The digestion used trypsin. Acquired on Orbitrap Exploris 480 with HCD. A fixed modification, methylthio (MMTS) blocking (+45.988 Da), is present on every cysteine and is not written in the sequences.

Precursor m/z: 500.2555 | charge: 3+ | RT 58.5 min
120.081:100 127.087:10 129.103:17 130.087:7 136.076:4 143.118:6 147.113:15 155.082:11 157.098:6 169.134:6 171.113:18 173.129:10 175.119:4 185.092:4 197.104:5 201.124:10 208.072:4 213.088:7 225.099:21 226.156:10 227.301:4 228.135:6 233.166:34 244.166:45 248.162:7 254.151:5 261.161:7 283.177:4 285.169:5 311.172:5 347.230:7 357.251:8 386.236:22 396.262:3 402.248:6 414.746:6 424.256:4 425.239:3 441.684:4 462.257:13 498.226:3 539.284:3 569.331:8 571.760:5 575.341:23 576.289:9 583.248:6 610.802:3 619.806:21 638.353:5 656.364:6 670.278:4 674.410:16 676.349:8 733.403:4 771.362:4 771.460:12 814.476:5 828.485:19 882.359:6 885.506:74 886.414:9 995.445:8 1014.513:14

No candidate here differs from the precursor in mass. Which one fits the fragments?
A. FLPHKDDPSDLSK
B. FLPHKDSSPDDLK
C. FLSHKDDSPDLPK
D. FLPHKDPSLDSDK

Answer: C
The b and y ions that match come to 6 for A, 4 for B, 13 for C and 4 for D.

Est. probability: 0.99
Annotated peaks:
  120.081 imm. F
  129.103 y1-H2O
  130.087 y1-NH3
  147.113 y1
  157.098 internal SP-CO
  173.129 internal LS-CO
  185.092 internal SP
  197.104 internal SH-CO
  201.124 internal LS
  213.088 internal PD
  225.099 internal SH
  226.156 y2-H2O
  233.166 a2
  244.166 y2
  261.161 b2
  285.169 y5++
  357.251 y3
  569.331 y5
  571.760 b10++
  576.289 y10++
  610.802 y11-H2O++
  619.806 y11++
  638.353 y6-H2O
  656.364 y6
  676.349 y12++
  886.414 y8
  1014.513 y9